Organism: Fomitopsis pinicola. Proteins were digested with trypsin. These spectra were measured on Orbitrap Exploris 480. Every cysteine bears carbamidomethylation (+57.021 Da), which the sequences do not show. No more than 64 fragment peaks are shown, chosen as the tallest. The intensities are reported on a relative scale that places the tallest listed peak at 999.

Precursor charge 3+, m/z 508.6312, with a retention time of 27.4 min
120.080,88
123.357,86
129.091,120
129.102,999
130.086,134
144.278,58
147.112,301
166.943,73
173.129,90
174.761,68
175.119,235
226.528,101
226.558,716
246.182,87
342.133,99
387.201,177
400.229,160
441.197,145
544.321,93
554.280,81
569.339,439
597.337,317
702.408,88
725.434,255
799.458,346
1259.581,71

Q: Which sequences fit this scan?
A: TREPLKPDEVLVK
Chance of being right: 0.99
Other possibilities: n/a

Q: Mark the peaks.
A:
* 129.102 = y1-H2O
* 569.339 = y10^2+
* 799.458 = y7
* 597.337 = b5
* 147.112 = y1
* 725.434 = b6
* 387.201 = b3
* 400.229 = y7^2+
* 441.197 = int(PDEV)
* 130.086 = y1-NH3
* 702.408 = y6
* 246.182 = y2
* 554.280 = int(PDEVL)

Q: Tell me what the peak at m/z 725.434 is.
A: The ion b6 accounts for m/z 725.434: the first 6 residues (TREPLK), charge 1+.

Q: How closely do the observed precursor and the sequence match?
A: With a calculated m/z of 508.6312, the error comes to -0.1 ppm.